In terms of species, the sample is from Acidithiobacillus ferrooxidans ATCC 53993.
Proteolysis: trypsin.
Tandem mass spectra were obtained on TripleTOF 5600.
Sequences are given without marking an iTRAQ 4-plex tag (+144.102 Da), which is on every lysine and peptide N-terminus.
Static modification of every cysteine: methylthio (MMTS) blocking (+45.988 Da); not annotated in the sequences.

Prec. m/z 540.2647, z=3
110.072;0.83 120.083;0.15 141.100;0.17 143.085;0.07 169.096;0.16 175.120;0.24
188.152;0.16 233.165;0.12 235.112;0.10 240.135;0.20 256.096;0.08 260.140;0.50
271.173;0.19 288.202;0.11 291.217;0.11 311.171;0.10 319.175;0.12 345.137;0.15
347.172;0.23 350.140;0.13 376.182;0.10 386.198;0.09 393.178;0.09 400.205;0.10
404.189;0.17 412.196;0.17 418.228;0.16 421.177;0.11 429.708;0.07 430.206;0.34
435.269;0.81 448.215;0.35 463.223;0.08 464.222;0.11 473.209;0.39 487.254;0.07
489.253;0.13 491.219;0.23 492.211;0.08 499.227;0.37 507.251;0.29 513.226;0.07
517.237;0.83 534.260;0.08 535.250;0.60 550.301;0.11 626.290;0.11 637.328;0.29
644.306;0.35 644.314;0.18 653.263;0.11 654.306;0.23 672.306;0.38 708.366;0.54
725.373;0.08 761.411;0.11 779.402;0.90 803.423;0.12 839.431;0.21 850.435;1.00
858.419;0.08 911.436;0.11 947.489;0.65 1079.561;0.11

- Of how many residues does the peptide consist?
  Length: 14 residues.

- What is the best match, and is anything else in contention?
  DSTSHPAAASDFLR
Match confidence: 0.99

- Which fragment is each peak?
    110.072 imm(H)
  120.083 imm(F)
  141.100 int PA-CO
  169.096 int PA
  175.120 y1+
  240.135 int PAA
  260.140 b1+
  271.173 y2-NH3+
  288.202 y2+
  311.171 int PAAA
  319.175 y5++
  345.137 int AASD
  347.172 b2+
  376.182 b6-H2O++
  430.206 b3-H2O+
  435.269 y3+
  448.215 b3+
  507.251 a4+
  513.226 int PAAASD
  517.237 b4-H2O+
  534.260 p-H2O+++
  535.250 b4+
  550.301 y4+
  637.328 y5+
  644.314 a5+
  654.306 b5-H2O+
  672.306 b5+
  708.366 y6+
  779.402 y7+
  850.435 y8+
  911.436 b8+
  947.489 y9+

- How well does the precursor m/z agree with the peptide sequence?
  A theoretical m/z of 540.2696 puts the error at -9.0 ppm.

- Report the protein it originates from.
  Glutamyl-tRNA(Gln) amidotransferase subunit A (gatA, A0A2W1K098), residues 236 to 249.

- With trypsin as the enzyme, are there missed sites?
  No site was missed.

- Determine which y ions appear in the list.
  y1, y2, y3, y4, y5, y6, y7, y8 and y9.